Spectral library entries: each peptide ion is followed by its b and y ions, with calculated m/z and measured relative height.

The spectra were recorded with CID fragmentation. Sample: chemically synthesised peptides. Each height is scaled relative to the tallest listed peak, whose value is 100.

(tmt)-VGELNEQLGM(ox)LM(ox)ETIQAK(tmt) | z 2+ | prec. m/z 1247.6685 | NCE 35
376.276 75 y1
447.313 75 y2
515.303 25 b3
575.371 50 y3
628.387 25 b4
688.456 25 y4
742.430 25 b5
789.503 50 y5
871.472 62 b6
918.546 25 y6
933.979 12 y14^2
999.531 62 b7
1065.581 25 y7
1112.615 100 b8
1169.636 38 b9
1178.665 25 y8
1316.672 25 b10
1382.722 38 y10
1429.756 25 b11
1495.806 38 y11
1576.791 12 b12
1623.865 25 y12
1705.834 25 b13
1919.966 25 b15

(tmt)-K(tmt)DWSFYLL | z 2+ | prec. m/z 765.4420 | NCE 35
488.287 6 b4^2
561.821 29 b5^2
587.428 3 b1
642.350 7 y5
643.353 97 b6^2
699.895 100 b7^2
702.455 13 b2
828.429 2 y6
888.534 1 b3
975.566 2 b4
1122.635 2 b5
1285.698 2 b6

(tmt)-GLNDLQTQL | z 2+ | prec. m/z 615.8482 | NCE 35
260.160 10 y2
361.208 27 y3
400.276 3 b2
489.267 10 y4
514.319 7 b3
602.351 3 y5
629.346 12 b4
717.378 2 y6
742.430 32 b5
831.421 1 y7
870.488 100 b6
971.536 34 b7
1099.594 1 b8

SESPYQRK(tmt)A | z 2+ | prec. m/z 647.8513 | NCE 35
447.313 4 y2
496.298 5 y6^2
539.814 100 y7^2
603.414 8 y3
604.335 4 y8^2
848.390 1 b7

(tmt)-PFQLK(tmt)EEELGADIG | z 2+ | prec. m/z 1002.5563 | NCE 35
474.291 2 b2
602.350 4 b3
645.343 2 y10^2
665.892 6 b7^2
674.336 3 y7
701.885 3 y11^2
715.434 8 b4
730.414 21 b8^2
765.914 5 y12^2
786.956 18 b9^2
803.378 8 y8
815.466 19 b10^2
839.448 4 y13^2
850.985 16 b11^2
908.498 100 b12^2
932.421 5 y9
965.040 55 b13^2
1072.692 5 b5
1201.734 7 b6
1289.679 4 y10
1330.777 4 b7
1402.763 2 y11
1459.820 5 b8
1530.821 2 y12

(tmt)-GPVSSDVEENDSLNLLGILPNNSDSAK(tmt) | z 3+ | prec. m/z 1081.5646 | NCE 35
376.276 6 y1
483.313 8 b3
531.275 11 y8^2
534.345 2 y3
570.345 2 b4
587.817 9 y9^2
649.372 2 y4
657.377 1 b5
672.870 5 y11^2
729.412 2 y12^2
736.404 2 y5
772.404 5 b6
785.954 2 y13^2
842.975 2 y14^2
850.447 3 y6
871.472 12 b7
899.517 1 y15^2
964.490 5 y7
1000.515 10 b8
1061.542 100 y8
1129.557 8 b9
1174.627 61 y9
1243.600 5 b10
1287.711 3 y10
1344.732 16 y11
1358.627 5 b11
1445.659 1 b12
1457.816 2 y12
1558.743 6 b13
1672.786 2 b14
1785.870 3 b15
1898.954 2 b16

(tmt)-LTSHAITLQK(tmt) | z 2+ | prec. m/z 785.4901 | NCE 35
343.254 21 b1
370.219 4 b5^2
376.276 83 y1
416.279 12 y5^2
426.761 11 b6^2
444.302 8 b2
451.797 6 y6^2
477.285 17 b7^2
504.334 35 y2
520.327 3 y7^2
531.334 29 b3
533.827 3 b8^2
614.367 7 y9^2
617.418 31 y3
668.393 56 b4
718.466 100 y4
739.430 89 b5
831.550 59 y5
852.514 43 b6
902.587 56 y6
953.562 21 b7
1039.646 26 y7
1066.646 21 b8
1126.678 30 y8
1194.704 33 b9
1227.726 36 y9

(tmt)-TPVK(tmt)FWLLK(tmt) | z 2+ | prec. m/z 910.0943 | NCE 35
331.218 9 b1
376.276 18 y1
442.802 1 b4^2
489.360 13 y2
516.336 2 b5^2
527.339 3 b3
602.444 10 y3
609.376 8 b6^2
646.928 8 y6^2
665.918 13 b7^2
696.463 1 y7^2
722.460 9 b8^2
744.989 100 y8^2
788.523 16 y4
884.597 13 b4
935.592 15 y5
1031.665 10 b5
1217.745 9 b6
1292.849 6 y6
1330.829 15 b7
1443.913 13 b8
1488.971 29 y8

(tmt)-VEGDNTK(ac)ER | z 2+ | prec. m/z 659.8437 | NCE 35
304.162 2 y2
329.239 16 b1
345.182 1 y5^2
431.207 2 y7^2
458.281 30 b2
474.267 3 y3
495.728 1 y8^2
508.267 1 b7^2
515.303 5 b3
572.788 2 b8^2
575.315 6 y4
630.330 100 b4
689.358 90 y5
744.373 11 b5
804.385 5 y6
845.420 17 b6
861.406 32 y7
990.449 30 y8
1015.526 13 b7
1144.568 22 b8

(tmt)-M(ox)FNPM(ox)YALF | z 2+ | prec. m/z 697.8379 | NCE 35
279.170 30 y2
638.317 30 b3
757.359 20 y6
882.405 30 b5
1045.468 30 b6
1116.506 100 b7